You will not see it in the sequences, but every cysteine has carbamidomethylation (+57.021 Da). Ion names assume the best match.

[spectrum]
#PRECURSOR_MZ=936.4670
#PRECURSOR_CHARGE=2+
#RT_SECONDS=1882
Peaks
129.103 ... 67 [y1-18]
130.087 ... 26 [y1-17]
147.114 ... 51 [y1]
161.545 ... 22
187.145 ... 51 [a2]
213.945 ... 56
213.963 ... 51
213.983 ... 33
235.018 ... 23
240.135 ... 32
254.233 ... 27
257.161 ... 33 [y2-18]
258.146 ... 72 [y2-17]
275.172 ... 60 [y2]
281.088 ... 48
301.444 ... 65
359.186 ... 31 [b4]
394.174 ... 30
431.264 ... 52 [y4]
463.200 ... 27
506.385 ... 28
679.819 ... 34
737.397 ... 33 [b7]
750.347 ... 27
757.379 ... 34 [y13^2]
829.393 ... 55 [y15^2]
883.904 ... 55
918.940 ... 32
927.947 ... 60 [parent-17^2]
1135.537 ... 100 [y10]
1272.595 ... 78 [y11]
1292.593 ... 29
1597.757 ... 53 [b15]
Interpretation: TLGSLQHGQFNEEGVQK
Certainty: very likely, 90%
Not ruled out: n/a
Elemental formula: C80H126N24O28; Theoretical neutral mass: 1870.9173 Da; Mass error: +1.1 ppm; Cleavages seen: 7 of 16

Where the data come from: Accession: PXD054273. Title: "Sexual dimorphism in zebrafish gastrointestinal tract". The sample analysed here came from Danio rerio. The sample: material: gastrointestinal tract. Digestion enzyme: trypsin. Instrument: Q Exactive HF (fragmentation by HCD).